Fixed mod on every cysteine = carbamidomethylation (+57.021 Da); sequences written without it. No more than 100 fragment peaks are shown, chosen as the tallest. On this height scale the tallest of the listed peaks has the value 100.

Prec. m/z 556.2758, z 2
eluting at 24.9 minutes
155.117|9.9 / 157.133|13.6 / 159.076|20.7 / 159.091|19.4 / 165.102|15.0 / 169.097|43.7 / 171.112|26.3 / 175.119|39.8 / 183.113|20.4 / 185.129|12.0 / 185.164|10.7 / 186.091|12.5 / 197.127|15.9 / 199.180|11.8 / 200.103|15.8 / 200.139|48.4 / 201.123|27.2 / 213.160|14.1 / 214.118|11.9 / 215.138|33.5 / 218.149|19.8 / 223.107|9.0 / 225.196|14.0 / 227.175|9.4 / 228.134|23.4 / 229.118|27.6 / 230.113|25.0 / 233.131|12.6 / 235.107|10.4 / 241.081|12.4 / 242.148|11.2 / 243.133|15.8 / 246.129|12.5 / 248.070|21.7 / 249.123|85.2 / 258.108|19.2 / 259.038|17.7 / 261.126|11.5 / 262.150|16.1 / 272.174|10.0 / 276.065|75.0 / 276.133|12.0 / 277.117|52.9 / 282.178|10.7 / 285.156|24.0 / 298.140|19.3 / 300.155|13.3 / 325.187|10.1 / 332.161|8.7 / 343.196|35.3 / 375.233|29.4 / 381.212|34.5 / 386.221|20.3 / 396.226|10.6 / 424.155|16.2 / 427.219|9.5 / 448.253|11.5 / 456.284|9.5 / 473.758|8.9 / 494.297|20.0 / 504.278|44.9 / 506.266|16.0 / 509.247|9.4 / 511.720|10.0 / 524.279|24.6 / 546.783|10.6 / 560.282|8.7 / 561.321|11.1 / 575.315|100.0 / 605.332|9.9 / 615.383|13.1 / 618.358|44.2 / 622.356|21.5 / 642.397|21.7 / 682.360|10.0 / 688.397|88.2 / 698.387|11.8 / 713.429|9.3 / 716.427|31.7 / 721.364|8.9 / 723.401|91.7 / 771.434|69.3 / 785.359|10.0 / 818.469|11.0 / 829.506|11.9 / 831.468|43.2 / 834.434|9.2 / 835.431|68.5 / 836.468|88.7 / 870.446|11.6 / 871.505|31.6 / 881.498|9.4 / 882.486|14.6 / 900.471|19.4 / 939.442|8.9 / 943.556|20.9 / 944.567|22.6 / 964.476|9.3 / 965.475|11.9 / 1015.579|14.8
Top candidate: FEM(+15.99)LAELSR
Match confidence: 99%
Formula: C48H78N12O16S | Calculated mass: 1110.5379 Da | Mass error: -0.8 ppm | Observed mass: 1110.537 Da
Annotated peaks: y1 = 175.119, y2 = 262.150, y3 = 375.233, y4 = 504.278, y5 = 575.315, y6 = 688.397, y7 = 835.431, y8 = 964.476, b2 = 277.117, b3 = 424.155, y7-CH4SO = 771.434, y8-CH4SO = 900.471, a2 = 249.123, precursor-CH4SO++ = 524.279, internal M(+15.99)LA = 332.161

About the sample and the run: The sample was sourced from Nicotiana benthamiana. Sample details: material: leaf; treatment: biotin labelling; time: 30 min; extract: streptavidin enrichment of biotinylated proteins. Digestion enzyme: trypsin. Peptides were fragmented with HCD and the spectra were recorded on Q Exactive.